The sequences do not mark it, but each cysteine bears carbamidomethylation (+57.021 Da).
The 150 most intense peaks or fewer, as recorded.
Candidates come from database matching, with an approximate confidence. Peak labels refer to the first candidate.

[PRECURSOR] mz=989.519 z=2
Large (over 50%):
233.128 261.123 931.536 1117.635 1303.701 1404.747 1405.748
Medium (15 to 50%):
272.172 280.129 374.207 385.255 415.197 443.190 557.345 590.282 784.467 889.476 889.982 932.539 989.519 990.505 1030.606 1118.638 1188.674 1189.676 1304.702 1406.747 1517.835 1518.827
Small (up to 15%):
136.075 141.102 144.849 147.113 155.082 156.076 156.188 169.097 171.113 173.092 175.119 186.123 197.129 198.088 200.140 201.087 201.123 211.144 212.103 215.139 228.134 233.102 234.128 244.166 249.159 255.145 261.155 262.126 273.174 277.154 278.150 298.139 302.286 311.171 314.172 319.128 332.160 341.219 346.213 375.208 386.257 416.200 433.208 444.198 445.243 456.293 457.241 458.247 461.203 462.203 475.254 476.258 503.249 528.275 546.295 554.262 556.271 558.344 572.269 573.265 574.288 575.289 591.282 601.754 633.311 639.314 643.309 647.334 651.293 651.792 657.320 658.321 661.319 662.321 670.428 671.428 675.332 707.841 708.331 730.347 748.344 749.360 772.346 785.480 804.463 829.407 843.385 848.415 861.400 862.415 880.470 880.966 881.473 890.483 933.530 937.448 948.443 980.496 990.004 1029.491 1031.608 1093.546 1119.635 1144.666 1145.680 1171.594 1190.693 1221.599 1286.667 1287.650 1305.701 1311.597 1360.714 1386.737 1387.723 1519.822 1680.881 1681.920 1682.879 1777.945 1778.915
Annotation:
y1 +R: 175.119
y2 +P: 272.172
y3 +L: 385.255
y4 +A: 456.293
y5 +T: 557.345
y6 +L: 670.428
y7 +N: 784.467
y8 +F: 931.536
y9 +V: 1030.606
y10 +S: 1117.635
y11 +A: 1188.674
y12 +N[Deamidated]: 1303.701
y13 +T: 1404.747
y14 +L: 1517.835
y15 +Y: 1680.881
y16 +P: 1777.945
y16^2+: 889.476
b2 +EA: 201.087
b3 +P: 298.139
b4 +Y: 461.203
b5 +L: 574.288
b6 +T: 675.332
b8 +N[Deamidated]A: 861.400
y2-NH3: 255.145
y12-NH3: 1286.667
y13-H2O: 1386.737
y13-NH3: 1387.723
y16-H2O^2+: 880.470
b3-H2O: 280.129
b4-H2O: 443.190
b5-H2O: 556.271
b6-H2O: 657.320
b7-H2O: 772.346
b8-H2O: 843.385
b10-H2O: 1029.491
a2: 173.092
a4: 433.208
a5: 546.295
precursor^2+: 989.519
int AP-CO: 141.102
int AP: 169.097
int LT-H2O: 197.129
int NL-CO: 200.140
int LP: 211.144
int LT: 215.139
int NL: 228.134
int PY-CO: 233.128
int YL-CO: 249.159
int PY: 261.123
int YL: 277.154
int APY: 332.160
int PYL: 374.207
int APYL: 445.243
int PYLT: 475.254
int PYLTN[Deamidated]: 590.282
int PYLTN[Deamidated]A: 661.319
imm. Y: 136.075
int PY iso1: 262.126
y2 iso1: 273.174
int PYL iso1: 375.208
y3 iso1: 386.257
b4-H2O iso1: 444.198
b4 iso1: 462.203
int PYLT iso1: 476.258
y5 iso1: 558.344
b5 iso1: 575.289
int PYLTN[Deamidated] iso1: 591.282
b6-H2O iso1: 658.321
int PYLTN[Deamidated]A iso1: 662.321
y6 iso1: 671.428
y16-H2O^2+ iso1: 880.966
y16-H2O^2+ iso2: 881.473
y16^2+ iso1: 889.982
y16^2+ iso2: 890.483
y8 iso1: 932.539
y9 iso1: 1031.608
y10 iso1: 1118.638
y10 iso2: 1119.635
y11 iso1: 1189.676
y12 iso1: 1304.702
y12 iso2: 1305.701
y13 iso1: 1405.748
y13 iso2: 1406.747
y14 iso1: 1518.827
y14 iso2: 1519.822
Best hit: EAPYLTN[Deamidated]ASVFNLTALPR, 0.99
Mods: deamidation on N7
Molecular formula: C90H140N22O28
Calculated monoisotopic mass: 1977.0207 Da
Share of listed intensity explained: 82%
Protein match: Mercuric reductase A (Esi_0098_0083, D7G9I3)
Location: 70-87
Observed mass: 1977.023 Da

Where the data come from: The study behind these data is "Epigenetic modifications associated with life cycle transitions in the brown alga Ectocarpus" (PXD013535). Taxon: Ectocarpus siliculosus. Sample conditions: strain: Ec32; material: histones from isolated nuclei; extract: acid-extracted histones, SDS-PAGE gel band, protease digest. The protease here was trypsin. Run on Q Exactive HF-X, fragmented with HCD.